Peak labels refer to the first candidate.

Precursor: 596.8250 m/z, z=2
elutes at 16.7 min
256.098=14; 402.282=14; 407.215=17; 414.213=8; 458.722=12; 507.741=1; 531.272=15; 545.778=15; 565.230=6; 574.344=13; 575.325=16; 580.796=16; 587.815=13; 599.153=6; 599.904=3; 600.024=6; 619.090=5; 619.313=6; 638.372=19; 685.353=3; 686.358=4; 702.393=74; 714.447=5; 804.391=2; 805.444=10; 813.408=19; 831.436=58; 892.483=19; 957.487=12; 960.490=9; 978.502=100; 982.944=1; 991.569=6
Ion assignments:
402.28: y3 +KVR
702.39: y6 +QGD
831.44: y7 +E
978.50: y8 +F
619.31: b5
407.22: y7-H2O++
960.49: y8-H2O
531.27: y9-H2O++
587.82: parent-H2O++
Candidate peptides: {"LTFEQGDKVR": "99%"}
Formula: C52H85N15O17 | Calculated mass: 1191.6248 Da | Bond coverage: 5 of 9 | Precursor neutral mass: 1191.635 Da

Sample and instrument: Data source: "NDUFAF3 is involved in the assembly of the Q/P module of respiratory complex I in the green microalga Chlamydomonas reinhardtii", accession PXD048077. The sample derives from Chlamydomonas reinhardtii. Conditions of this sample: material: purified mitochondria; extract: immunoprecipitation eluate. Protease used: trypsin. Spectrometer: Q Exactive.